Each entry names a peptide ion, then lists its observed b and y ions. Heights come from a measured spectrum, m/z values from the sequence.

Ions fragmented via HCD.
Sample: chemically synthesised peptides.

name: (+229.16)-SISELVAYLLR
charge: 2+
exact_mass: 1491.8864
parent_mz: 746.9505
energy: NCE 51
mz: [175.119, 288.203, 317.202, 401.287, 430.286, 517.318, 564.350, 635.388, 646.361, 734.456, 759.445, 847.540, 858.513, 929.551, 1063.615]
intensity: [52, 9, 39, 4, 18, 21, 3, 3, 100, 2, 61, 2, 18, 7, 2]
label: ["y1", "y2", "b1", "y3", "b2", "b3", "y4", "y5", "b4", "y6", "b5", "y7", "b6", "b7", "y9"]

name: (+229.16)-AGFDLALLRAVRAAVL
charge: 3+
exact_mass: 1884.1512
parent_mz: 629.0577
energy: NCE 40
mz: [120.081, 132.102, 231.170, 301.207, 358.229, 505.297, 529.346, 576.882, 593.861, 620.324, 628.414, 629.379, 633.424, 678.914, 699.451, 733.408, 792.983, 804.445, 917.529]
intensity: [4, 4, 6, 6, 4, 9, 3, 14, 5, 64, 4, 100, 41, 3, 11, 22, 5, 27, 7]
label: ["immonium F", "y1", "y2", "b1", "b2", "b3", "y5", "y11 2+", "b9 2+", "b4", "y6", "b10 2+", "y12 2+", "b11 2+", "y7", "b5", "y15 2+", "b6", "b7"]

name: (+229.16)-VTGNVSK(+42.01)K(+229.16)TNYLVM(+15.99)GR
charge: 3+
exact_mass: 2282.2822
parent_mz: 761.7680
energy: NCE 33
mz: [175.119, 232.140, 329.239, 379.176, 430.286, 478.244, 487.308, 591.328, 601.351, 657.911, 663.874, 700.419, 708.435, 748.926, 754.392, 765.456, 787.451, 792.443, 846.988, 868.435, 903.530, 927.509, 953.064, 969.482, 978.033, 1026.582, 1055.093]
intensity: [40, 28, 100, 12, 24, 11, 6, 9, 28, 72, 11, 24, 29, 10, 9, 51, 13, 14, 49, 5, 51, 8, 38, 7, 31, 8, 11]
label: ["y1", "y2", "b1", "y3", "b2", "y4", "b3", "y5", "b4", "b8 2+", "y9 2+", "b5", "b9 2+", "y10 2+", "y6", "b10 2+", "b6", "y11 2+", "b11 2+", "y7", "b12 2+", "y14 2+", "b13 2+", "y8", "y15 2+", "b14 2+", "b15 2+"]

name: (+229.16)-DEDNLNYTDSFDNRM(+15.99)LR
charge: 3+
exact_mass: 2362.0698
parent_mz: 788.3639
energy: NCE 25
mz: [175.119, 288.203, 296.173, 345.197, 353.195, 410.708, 435.238, 474.240, 484.243, 527.759, 585.272, 589.267, 635.796, 703.310, 705.382, 717.328, 774.349, 816.394, 820.409, 830.891, 887.912, 930.437, 945.426, 964.927, 1009.947, 1038.444, 1054.510, 1093.500, 1094.986, 1194.548, 1309.575, 1658.702]
intensity: [13, 2, 1, 6, 74, 3, 1, 5, 1, 100, 2, 25, 1, 8, 2, 2, 10, 7, 1, 1, 23, 11, 3, 2, 4, 3, 1, 5, 8, 1, 27, 11]
label: ["y1", "y2", "y4 2+", "b1", "y5 2+", "y6 2+", "y3", "b2", "y7 2+", "y8 2+", "y9 2+", "b3", "y10 2+", "b4", "y5", "y11 2+", "y12 2+", "b5", "y6", "y13 2+", "y14 2+", "b6", "y15 2+", "b14 2+", "y16 2+", "b15 2+", "y8", "b7", "b16 2+", "b8", "b9", "b12"]

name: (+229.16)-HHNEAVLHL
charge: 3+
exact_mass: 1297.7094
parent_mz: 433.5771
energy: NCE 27
mz: [132.102, 252.648, 269.161, 309.669, 367.229, 374.190, 382.245, 409.709, 459.243, 466.751, 481.313, 504.288, 515.785, 552.350, 584.315, 681.393, 795.436, 917.479, 1030.563]
intensity: [14, 17, 38, 44, 54, 42, 11, 84, 100, 15, 4, 20, 34, 14, 5, 9, 9, 5, 5]
label: ["y1", "b2 2+", "y2", "b3 2+", "b1", "b4 2+", "y3", "b5 2+", "b6 2+", "y8 2+", "y4", "b2", "b7 2+", "y5", "b8 2+", "y6", "y7", "b6", "b7"]

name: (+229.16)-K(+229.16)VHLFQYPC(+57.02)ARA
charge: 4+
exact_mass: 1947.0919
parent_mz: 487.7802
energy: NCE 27
mz: [275.190, 287.642, 312.885, 317.193, 343.752, 361.908, 369.174, 404.594, 412.281, 458.948, 468.823, 477.224, 542.358, 574.277, 606.387, 687.919, 737.340, 865.398]
intensity: [3, 29, 8, 3, 2, 9, 5, 58, 49, 7, 47, 12, 56, 100, 72, 9, 16, 6]
label: ["b3 3+", "y5 2+", "b4 3+", "y3", "b2 2+", "b5 3+", "y6 2+", "b6 3+", "b3 2+", "b7 3+", "b4 2+", "y4", "b5 2+", "y5", "b6 2+", "b7 2+", "y6", "y7"]

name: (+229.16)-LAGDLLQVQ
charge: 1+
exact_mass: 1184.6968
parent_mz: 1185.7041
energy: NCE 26
mz: [343.254, 374.203, 414.291, 471.313, 586.340, 699.424, 812.508, 843.457, 940.567, 1039.635]
intensity: [5, 1, 7, 2, 32, 23, 48, 3, 77, 100]
label: ["b1", "y3", "b2", "b3", "b4", "b5", "b6", "y8", "b7", "b8"]

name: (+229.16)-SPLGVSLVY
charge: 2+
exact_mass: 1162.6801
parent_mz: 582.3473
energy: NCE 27
mz: [182.081, 281.150, 527.339, 584.361, 683.429, 770.461, 883.545, 982.613]
intensity: [10, 17, 8, 13, 21, 58, 100, 15]
label: ["y1", "y2", "b3", "b4", "b5", "b6", "b7", "b8"]